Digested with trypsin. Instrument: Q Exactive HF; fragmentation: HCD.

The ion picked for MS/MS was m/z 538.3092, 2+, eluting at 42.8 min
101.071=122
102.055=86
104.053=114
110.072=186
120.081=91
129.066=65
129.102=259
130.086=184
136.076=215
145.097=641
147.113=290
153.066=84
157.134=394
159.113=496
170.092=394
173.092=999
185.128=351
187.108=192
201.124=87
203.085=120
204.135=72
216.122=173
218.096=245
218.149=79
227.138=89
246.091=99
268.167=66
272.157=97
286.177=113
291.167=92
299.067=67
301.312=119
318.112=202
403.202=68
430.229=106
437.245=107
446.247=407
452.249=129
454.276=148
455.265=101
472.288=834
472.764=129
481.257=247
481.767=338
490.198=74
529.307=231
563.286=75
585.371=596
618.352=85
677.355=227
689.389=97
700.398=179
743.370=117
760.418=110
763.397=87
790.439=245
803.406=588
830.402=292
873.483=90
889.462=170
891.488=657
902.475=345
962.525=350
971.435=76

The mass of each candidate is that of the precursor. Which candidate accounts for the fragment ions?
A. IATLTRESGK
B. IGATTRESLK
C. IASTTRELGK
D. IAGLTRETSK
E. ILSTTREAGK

A = IATLTRESGK. The b and y ion matches total 11 for A, 3 for B, 8 for C, 6 for D and 4 for E.

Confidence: 0.99
Assignments:
int. TLTR	472.288
y8+	891.488
y8++	446.247
a2+	157.134
b2+	185.128
y9+	962.525
y9++	481.767
y1+	147.113
y1-H2O+	129.102
y7+	790.439
prec-H2O++	529.307
y6+	677.355
y2-NH3+	187.108
y1-NH3+	130.086
y9-H2O++	472.764
b3+	286.177
y8-H2O++	437.245
y3+	291.167
y8-H2O+	873.483
imm. E	102.055
y2+	204.135
b3-H2O+	268.167